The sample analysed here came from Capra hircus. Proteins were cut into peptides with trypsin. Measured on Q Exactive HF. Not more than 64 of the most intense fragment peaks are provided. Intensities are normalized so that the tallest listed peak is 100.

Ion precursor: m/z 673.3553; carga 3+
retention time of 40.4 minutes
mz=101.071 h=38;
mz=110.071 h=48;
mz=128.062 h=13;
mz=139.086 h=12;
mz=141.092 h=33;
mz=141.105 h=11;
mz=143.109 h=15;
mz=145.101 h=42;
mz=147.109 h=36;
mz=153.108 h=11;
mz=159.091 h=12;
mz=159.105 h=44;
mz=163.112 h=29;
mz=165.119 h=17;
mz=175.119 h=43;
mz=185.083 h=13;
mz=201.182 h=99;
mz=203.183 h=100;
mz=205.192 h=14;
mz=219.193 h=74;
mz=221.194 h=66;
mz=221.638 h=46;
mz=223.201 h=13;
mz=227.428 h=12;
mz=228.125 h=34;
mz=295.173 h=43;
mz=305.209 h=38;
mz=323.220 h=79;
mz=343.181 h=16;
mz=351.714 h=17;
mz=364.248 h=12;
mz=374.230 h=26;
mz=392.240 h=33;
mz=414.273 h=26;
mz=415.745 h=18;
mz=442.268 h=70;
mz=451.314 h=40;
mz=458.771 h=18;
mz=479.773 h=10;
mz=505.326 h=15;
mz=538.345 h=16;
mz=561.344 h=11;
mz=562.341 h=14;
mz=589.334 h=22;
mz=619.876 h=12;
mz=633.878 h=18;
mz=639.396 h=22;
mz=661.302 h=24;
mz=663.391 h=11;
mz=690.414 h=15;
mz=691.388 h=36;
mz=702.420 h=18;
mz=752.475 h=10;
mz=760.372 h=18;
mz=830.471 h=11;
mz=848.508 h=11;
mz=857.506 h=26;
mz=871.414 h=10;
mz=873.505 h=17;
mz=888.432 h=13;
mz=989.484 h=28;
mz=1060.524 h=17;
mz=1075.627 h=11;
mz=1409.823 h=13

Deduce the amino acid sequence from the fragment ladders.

The precursor ion (m/z 673.3553, charge 3+) has a neutral mass of 2017.044 Da.

Series: y; read from: C-terminus; start: water plus a proton (19.018):
y1 175.119: +156.101 = R
y ion 661.302: +486.183 = a gap, not read here
y ion 760.372: +99.070 = V
y ion 888.432: +128.060 = Q
y ion 989.484: +101.052 = T
y ion 1060.524: +71.040 = A
Intact peptide (MH+) less the final y ion: 957.53 = a gap, not read here

b-ion ladder, read starting at the N-terminus, from a single proton (1.007):
b1 442.268: +441.261 = H with the terminal +304.21
b2 589.334: +147.066 = F
b3 702.420: +113.086 = L/I
b4 830.471: +128.051 = Q

Given the precursor mass, the b ion at 830.471 and the y ion at 1060.524 break bonds that are 128.06 apart: Q

Together the steps give [iTRAQ8plex]-HFLQQATQV[486.183]R, with each open stretch written as its mass. Any L could be I.

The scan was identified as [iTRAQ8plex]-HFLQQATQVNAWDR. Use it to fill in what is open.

486.183: NAWD, 486.186 by calculation
Calculated mass 2017.044 Da; observed 2017.044 Da.

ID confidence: 99%
What each peak is: Imm-Q (101.071), Imm-H (110.071), Imm-W (159.091), y1 (175.119), b1++ (221.638), b2++ (295.173), intact tag (305.209), b3++ (351.714), a1 (414.273), b4++ (415.745), b1 (442.268), b5++ (479.773), a2 (561.344), b2 (589.334), y5 (661.302), b3 (702.420), y6 (760.372), b4 (830.471), y7-NH3 (871.414), y7 (888.432), y8 (989.484), y9 (1060.524)